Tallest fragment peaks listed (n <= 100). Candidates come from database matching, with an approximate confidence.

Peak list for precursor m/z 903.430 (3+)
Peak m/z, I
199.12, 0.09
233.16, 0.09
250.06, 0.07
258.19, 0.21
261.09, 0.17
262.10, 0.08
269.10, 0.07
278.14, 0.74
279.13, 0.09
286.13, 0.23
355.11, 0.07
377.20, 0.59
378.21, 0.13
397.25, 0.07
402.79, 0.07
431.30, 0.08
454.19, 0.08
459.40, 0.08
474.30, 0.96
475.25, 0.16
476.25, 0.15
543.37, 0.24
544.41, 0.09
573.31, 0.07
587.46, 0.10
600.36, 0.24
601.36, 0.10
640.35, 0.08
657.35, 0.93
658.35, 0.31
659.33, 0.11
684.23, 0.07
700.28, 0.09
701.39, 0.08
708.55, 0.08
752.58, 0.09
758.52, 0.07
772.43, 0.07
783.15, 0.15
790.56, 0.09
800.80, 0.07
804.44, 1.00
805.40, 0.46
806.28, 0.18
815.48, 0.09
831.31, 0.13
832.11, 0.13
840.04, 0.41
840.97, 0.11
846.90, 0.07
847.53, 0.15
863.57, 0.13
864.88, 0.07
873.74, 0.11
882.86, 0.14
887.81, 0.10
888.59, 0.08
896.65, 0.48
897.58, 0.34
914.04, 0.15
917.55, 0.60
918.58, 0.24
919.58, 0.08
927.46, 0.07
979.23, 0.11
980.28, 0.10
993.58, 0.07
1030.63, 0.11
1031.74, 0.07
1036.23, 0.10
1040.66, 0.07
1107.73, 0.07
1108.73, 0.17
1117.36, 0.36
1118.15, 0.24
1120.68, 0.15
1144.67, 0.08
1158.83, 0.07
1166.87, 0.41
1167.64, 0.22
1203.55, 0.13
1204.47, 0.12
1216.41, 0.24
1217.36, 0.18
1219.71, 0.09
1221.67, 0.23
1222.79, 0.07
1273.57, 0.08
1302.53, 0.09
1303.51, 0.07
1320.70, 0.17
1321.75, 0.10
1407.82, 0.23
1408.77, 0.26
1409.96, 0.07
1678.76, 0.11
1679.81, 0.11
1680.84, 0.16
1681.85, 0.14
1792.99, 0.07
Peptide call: YNVVYLMHGGGEDENLLFGGPGQNK
Assignment confidence: high
Other possibilities: n/a
PTMs: none; Formula: C120H178N32O38S; Calculated mass: 2707.2701 Da; Intensity explained: 51%; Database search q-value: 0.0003; Source protein: cellulase (Ccel_0920, B8I8Q5); Observed mass: 2707.268 Da; Residues the ladder does not order: Y1-N2, Y5-L6, M7-E12, D13-E14, P21-K25
Explained peaks: 250.06 (a2), 261.09 (y2 or b2-17), 278.14 (b2), 377.20 (b3), 378.21 (b3 M+1), 402.79 (y8(2+)), 543.37 (y5), 544.41 (y5 M+1), 600.36 (y6), 601.36 (y6 M+1), 640.35 (y7-17), 657.35 (y7), 658.35 (y7 M+1), 752.58 (b6), 783.15 (b14(2+)), 804.44 (y8), 805.40 (y8 M+1), 840.04 (b15(2+)), 896.65 (b16(2+)), 917.55 (y9), 918.58 (y9 M+1), 979.23 (y19(2+)), 1030.63 (y10), 1031.74 (y10 M+1), 1117.36 (y21(2+)), 1144.67 (y11), 1166.87 (y22(2+)), 1216.41 (y23(2+)), 1320.70 (b12), 1321.75 (b12 M+1), 1678.76 (b15), 1679.81 (b15 M+1)

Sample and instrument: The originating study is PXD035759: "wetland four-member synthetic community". Sample details: organism: Ruminiclostridium cellulolyticum + Desulfovibrio vulgaris + Methanospirillum hungatei + Methanosaeta concilii; strain: H10 + Hildenborough + JF-1 + GP6; material: cells (quad-culture cell pellet); medium: modified VM medium with 10 g/L cellulose. The peptides result from digestion with trypsin. Spectra were acquired by HCD fragmentation; the instrument was LTQ Orbitrap Elite. MS2 resolution: low (0.5 m/z tolerance).